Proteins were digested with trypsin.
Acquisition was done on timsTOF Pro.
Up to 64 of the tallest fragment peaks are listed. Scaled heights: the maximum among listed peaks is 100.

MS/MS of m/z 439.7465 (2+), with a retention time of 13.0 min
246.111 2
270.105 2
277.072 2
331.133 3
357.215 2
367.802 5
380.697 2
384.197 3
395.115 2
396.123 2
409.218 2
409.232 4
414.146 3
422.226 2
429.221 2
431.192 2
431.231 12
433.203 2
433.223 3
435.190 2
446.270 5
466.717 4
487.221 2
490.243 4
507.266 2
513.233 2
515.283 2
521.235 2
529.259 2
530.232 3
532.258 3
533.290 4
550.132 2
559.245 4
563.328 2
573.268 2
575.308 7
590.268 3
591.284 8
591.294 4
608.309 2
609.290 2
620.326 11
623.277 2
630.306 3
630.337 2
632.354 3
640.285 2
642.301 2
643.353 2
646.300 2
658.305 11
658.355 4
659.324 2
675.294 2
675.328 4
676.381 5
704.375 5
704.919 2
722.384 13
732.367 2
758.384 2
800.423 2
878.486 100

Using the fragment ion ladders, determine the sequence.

The precursor appears at m/z 439.7465 with charge 2+; its neutral mass is 877.478 Da.

With water plus a proton (19.018) as the starting point, the y ladder from the C-terminus reads:
y ion 446.270: +427.252 = a gap (residues unknown)
y ion 575.308: +129.038 = E
y ion 722.384: +147.076 = F
From the final y ion to the full peptide (MH+): 156.10 = R

Reading the b ions from the N-terminus, with a proton (1.007) as the start:
b ion 433.223: +432.216 = a gap (residues unknown)
b ion 490.243: +57.020 = G
b ion 591.284: +101.041 = T
b ion 704.375: +113.091 = L/I
Step from the final b ion to the whole peptide (MH+ - H2O): 156.10 = R

The peptide assignment is RFEGTLR, for which the calculated mass is 877.477 Da. Telling L from I takes more than these masses.

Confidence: 98%
Identified fragments:
p: 878.49
y6: 722.38
p-NH3^2: 431.23
b5: 591.28
y5: 575.31
a6: 676.38
b6: 704.38
y4: 446.27
b4: 490.24
b3: 433.22
b5-H2O: 573.27